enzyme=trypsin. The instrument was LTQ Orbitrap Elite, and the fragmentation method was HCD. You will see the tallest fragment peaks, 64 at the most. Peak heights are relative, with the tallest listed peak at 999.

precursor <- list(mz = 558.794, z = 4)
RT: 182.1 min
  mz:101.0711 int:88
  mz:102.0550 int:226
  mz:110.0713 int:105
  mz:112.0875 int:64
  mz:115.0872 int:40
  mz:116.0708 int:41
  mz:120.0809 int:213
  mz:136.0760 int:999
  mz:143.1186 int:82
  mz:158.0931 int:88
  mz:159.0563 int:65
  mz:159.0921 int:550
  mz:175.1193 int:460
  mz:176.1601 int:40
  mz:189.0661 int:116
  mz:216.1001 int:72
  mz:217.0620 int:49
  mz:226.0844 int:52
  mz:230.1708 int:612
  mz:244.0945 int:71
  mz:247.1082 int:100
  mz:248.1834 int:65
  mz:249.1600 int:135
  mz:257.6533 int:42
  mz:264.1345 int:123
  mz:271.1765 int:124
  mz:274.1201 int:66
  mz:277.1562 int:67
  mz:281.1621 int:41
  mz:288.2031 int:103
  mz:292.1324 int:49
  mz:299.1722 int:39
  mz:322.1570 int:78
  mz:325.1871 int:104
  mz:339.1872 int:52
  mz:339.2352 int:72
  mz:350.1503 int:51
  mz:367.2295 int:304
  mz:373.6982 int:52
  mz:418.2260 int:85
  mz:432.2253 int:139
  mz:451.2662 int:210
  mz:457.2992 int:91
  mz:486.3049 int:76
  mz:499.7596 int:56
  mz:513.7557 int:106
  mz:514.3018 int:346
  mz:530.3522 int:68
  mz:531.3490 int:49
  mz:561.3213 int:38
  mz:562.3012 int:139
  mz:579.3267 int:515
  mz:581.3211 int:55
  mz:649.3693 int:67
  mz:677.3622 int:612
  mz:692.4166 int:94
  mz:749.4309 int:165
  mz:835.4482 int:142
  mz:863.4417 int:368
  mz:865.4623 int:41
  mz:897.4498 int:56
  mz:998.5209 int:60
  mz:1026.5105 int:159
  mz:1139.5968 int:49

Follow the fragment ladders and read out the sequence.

Precursor: m/z 558.794; charge: 4+; neutral mass: 2231.147 Da.

y series, C-terminal end first, starting from the mass of water plus a proton (19.018):
y1 175.1193: +156.1015 = R
y2 288.2031: +113.0838 = L/I
y3 451.2662: +163.0631 = Y
y4 579.3267: +128.0605 = Q
y5 692.4166: +113.0899 = L/I
y6 749.4309: +57.0143 = G
What remains between the final y ion and the whole peptide (MH+)? 1482.72 = residues not identified by this step

b-ion series, N-terminus onward, starting at 1.007 (a proton):
b1 367.2295: +366.2222 = H with the terminal +229.16
b2 514.3018: +147.0723 = F
b3 677.3622: +163.0604 = Y
b4 863.4417: +186.0795 = W
b5 1026.5105: +163.0688 = Y
b6 1139.5968: +113.0863 = L/I

From b 1139.5968, y 749.4309 and the neutral mass: 344.13 = residues not identified by this step

The steps fix [TMT6plex]-HFYWYL<344.13>GLQYLR, where a mass stands for residues that they leave open. Leu and Ile weigh the same, so both are written L.

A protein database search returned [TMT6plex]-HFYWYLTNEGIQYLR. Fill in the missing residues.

344.13: TNE, 344.133 by calculation
Calculated mass 2231.137 Da; observed 2231.147 Da.

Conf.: secure
Fragment ions:
- y1, 175.12
- y2, 288.20
- y3, 451.27
- y4, 579.33
- y5, 692.42
- y6, 749.43
- b1, 367.23
- b2, 514.30
- b2^2, 257.65
- b3, 677.36
- b3^2, 339.19
- b4, 863.44
- b4^2, 432.23
- b5, 1026.51
- b5^2, 513.76
- b6, 1139.60
- y1-NH3, 158.09
- y2-NH3, 271.18
- y4-NH3, 562.30
- a1, 339.24
- a2, 486.30
- a3, 649.37
- a4, 835.45
- internal TN, 216.10
- internal NE-H2O, 226.08
- internal NE, 244.09
- internal YL-CO, 249.16
- internal QY-CO, 264.13
- internal YL, 277.16
- internal QY, 292.13
- internal GIQ, 299.17
- internal YW-CO, 322.16
- internal YW, 350.15
- imm(Q), 101.07
- imm(E), 102.06
- imm(H), 110.07
- imm(R-NH3), 112.09
- imm(F), 120.08
- imm(Y), 136.08
- imm(W), 159.09
- tag ion, 230.17